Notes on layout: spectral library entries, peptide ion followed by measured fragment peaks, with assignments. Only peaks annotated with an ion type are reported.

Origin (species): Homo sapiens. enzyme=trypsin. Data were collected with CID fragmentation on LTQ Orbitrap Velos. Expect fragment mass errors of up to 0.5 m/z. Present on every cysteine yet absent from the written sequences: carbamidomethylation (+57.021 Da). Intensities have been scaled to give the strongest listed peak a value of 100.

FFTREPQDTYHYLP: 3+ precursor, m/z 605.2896
1. 850.06=100 = b13 2+
2. 760.46=24 = y12 2+ or b6-H2O
3. 793.53=18 = y6 or b12 2+
4. 567.15=13 = y9 2+ or b13 3+
5. 702.94=13 = b11-H2O 2+
6. 529.31=12 = y4
7. 841.19=12 = b13-H2O 2+
8. 908.46=3 = y7
9. 295.19=3 = b2
10. 681.46=2 = b5
Confidence in the match: 99%